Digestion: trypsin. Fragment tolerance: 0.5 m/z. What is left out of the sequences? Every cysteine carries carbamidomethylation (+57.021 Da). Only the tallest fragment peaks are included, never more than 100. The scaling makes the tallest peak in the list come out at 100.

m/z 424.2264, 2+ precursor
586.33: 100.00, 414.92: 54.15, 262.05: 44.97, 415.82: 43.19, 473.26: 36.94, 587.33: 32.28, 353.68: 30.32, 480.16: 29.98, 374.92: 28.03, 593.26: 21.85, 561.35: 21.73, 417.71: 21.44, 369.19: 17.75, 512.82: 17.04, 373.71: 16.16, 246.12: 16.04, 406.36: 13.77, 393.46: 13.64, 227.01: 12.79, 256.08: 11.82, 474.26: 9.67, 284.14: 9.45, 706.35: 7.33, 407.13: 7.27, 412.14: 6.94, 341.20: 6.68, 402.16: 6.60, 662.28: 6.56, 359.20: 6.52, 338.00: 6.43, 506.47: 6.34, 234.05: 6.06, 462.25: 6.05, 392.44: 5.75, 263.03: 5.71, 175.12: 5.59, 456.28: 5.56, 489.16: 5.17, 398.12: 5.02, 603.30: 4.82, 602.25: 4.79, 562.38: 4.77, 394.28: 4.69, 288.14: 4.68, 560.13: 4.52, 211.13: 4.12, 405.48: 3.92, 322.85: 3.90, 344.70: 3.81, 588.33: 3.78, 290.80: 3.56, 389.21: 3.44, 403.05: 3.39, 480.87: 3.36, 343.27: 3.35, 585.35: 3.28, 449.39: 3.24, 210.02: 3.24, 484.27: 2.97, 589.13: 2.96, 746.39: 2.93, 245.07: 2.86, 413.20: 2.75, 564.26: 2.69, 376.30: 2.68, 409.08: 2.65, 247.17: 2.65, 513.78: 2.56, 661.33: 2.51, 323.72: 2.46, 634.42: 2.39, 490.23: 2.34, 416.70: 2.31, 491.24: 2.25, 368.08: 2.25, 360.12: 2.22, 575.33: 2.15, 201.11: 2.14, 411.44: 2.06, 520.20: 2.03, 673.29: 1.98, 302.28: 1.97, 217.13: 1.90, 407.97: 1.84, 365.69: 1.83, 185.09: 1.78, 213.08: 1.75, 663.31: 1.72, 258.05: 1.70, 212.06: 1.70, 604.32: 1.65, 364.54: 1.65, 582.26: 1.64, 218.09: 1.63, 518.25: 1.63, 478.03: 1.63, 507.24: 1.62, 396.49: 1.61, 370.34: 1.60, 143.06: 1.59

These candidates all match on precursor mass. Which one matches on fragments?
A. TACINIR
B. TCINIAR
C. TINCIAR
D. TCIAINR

Answer: B (TCINIAR). The counts of b and y ions that match are 9 for A, 12 for B, 8 for C and 9 for D.

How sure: 99%
Fragment assignments:
175.12,y1+
234.05,a2+
246.12,y2+
262.05,b2+
341.20,y3-H2O+
359.20,y3+
360.12,y3+ isotope
373.71,y6++
414.92,prec-H2O++
473.26,y4+
474.26,y4+ isotope
489.16,b4+
586.33,y5+
587.33,y5+ isotope
602.25,b5+
746.39,y6+